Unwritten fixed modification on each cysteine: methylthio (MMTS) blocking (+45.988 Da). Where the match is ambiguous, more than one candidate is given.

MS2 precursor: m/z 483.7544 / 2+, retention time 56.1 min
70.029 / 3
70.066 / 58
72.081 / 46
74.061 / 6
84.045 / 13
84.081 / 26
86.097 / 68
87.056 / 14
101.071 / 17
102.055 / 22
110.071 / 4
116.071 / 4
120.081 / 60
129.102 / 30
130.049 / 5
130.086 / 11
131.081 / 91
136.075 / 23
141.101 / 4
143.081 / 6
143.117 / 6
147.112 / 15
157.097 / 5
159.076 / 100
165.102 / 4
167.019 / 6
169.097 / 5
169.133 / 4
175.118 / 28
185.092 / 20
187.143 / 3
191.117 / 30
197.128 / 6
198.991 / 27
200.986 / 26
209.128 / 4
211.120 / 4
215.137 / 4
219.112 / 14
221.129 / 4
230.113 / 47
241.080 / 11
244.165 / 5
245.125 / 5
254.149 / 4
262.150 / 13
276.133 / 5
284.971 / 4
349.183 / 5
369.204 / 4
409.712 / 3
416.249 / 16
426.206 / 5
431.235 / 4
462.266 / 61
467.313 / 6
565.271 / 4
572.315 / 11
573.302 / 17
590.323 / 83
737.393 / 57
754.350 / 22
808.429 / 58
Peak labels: 159.08 is b2, 131.08 is a2, 590.32 is y5, 86.10 is immonium L/I, 462.27 is y4, 120.08 is immonium F, 808.43 is y7, 737.39 is y6, 230.11 is b3, 191.12 is AF-CO internal, 175.12 is y1, 101.07 is immonium Q, 573.30 is y5-NH3, 219.11 is AF internal, 84.05 is immonium Q-NH3, 262.15 is y2, 572.32 is y5-H2O, 143.08 is AA internal, 276.13 is FQ internal, 245.13 is y2-NH3, 369.20 is y6^2, 431.24 is y8-H2O^2
Leading candidate: SAAFQSLSR (firm)
Modified residues: none | Elemental formula: C41H67N13O14 | Calculated mass: 965.4930 Da | Share of listed intensity explained: 62% | Bonds covered: 6 of 8 | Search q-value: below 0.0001 | Species: Saccharomyces cerevisiae | Measured neutral mass: 965.494 Da

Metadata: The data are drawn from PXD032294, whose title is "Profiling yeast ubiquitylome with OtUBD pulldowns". The sample was sourced from Saccharomyces cerevisiae. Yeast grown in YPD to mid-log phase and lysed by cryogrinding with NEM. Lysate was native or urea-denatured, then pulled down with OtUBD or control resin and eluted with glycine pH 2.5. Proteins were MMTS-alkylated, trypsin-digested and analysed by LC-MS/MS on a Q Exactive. The sample: material: whole cell lysate, affinity pulldown eluate; medium: YPD; time: mid-exponential phase. The proteins had been digested by trypsin. Mass spectrometer: Q Exactive.